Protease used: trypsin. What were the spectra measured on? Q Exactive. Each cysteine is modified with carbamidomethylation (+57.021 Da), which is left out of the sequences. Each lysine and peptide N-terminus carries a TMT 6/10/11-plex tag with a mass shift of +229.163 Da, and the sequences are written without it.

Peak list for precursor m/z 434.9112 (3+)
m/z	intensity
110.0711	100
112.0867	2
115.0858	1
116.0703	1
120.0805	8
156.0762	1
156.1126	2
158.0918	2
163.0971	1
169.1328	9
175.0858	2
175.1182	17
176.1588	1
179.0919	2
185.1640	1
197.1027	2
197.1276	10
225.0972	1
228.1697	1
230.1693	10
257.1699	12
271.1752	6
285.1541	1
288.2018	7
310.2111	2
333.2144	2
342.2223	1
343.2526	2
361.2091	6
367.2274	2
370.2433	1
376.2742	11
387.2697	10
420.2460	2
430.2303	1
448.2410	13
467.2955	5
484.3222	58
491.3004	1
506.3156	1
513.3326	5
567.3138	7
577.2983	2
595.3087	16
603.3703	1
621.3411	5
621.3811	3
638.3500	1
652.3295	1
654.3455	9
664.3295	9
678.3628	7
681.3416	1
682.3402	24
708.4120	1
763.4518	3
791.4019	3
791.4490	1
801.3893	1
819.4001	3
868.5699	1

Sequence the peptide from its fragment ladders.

From precursor m/z 434.9112 and charge 3+, the neutral mass comes to 1301.712 Da.

For the y series, read from the C-terminus and start from water plus a proton (19.018):
y1 175.1182: +156.1004 = R
y2 288.2018: +113.0836 = L/I
y3 387.2697: +99.0679 = V
y4 484.3222: +97.0525 = P
y5 621.3811: +137.0589 = H
y6 708.4120: +87.0309 = S
From the last y ion to the intact peptide (MH+): 594.31 = unidentified residues

From the N-terminus, the b series, with one proton (1.007) as its origin:
b1 361.2091: +360.2018 = M with the terminal +229.16
b2 448.2410: +87.0319 = S
b3 595.3087: +147.0677 = F
b4 682.3402: +87.0315 = S
b5 819.4001: +137.0599 = H

The matched peptide reads MSFSHPVIR and has a calculated mass of 1301.712 Da. The steps do not tell L from I, so the letters chosen there are not shown by the ladders.

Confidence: 99%
Ions assigned:
- imm H, 110.0711
- imm R-NH3, 112.0867
- imm F, 120.0805
- y(1)-NH3, 158.0918
- internal PV-CO, 169.1328
- y(1), 175.1182
- internal SH-CO, 197.1027
- internal PV, 197.1276
- internal SH, 225.0972
- cleaved tag, 230.1693
- y(2)-NH3, 271.1752
- y(2), 288.2018
- internal PVI, 310.2111
- a(1), 333.2144
- b(1), 361.2091
- y(3)-NH3, 370.2433
- y(3), 387.2697
- a(2), 420.2460
- b(2)-H2O, 430.2303
- b(2), 448.2410
- y(4)-NH3, 467.2955
- y(4), 484.3222
- a(3), 567.3138
- b(3)-H2O, 577.2983
- b(3), 595.3087
- y(5), 621.3811
- a(4), 654.3455
- b(4)-H2O, 664.3295
- b(4), 682.3402
- y(6), 708.4120
- a(5), 791.4019
- b(5)-H2O, 801.3893
- b(5), 819.4001